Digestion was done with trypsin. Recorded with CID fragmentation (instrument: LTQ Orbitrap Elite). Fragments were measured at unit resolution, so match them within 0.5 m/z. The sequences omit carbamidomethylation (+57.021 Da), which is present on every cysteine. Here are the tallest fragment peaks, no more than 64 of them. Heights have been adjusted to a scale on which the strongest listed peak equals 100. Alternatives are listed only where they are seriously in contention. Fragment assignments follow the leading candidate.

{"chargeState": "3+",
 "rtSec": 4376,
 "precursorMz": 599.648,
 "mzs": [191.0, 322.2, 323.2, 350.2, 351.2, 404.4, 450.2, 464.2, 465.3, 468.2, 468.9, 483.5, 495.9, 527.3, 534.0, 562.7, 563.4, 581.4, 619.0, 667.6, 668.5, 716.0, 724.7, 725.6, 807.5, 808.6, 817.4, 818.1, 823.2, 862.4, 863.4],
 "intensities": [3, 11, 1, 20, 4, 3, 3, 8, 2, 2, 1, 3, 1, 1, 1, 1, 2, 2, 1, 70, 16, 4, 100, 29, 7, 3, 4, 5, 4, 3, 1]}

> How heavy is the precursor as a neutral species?
Neutral mass: 1795.922 Da; formula: (m/z − 1.00728) × 3.

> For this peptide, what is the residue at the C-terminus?
Arginine, symbol R.

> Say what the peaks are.
450.2 y_4, 807.5 y_7, 404.4 y_7++, 667.6 y_11++, 724.7 y_12++, 483.5 y_12+++, 817.4 y_13++, 350.2 b_2, 464.2 b_3, 862.4 b_6, 322.2 a_2, 351.2 b_2 isotope, 465.3 b_3 isotope, 808.6 y_7 isotope, 863.4 b_6 isotope

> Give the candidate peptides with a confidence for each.
YWNPK[Acetyl]MKPFIFGAR (confidence 0.98)

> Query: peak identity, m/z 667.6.
m/z: 667.6 | Ion: y_11++ | Description: the last 11 residues (PKMKPFIFGAR), charge 2+

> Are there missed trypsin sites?
It has none.

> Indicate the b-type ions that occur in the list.
b2, b3 and b6.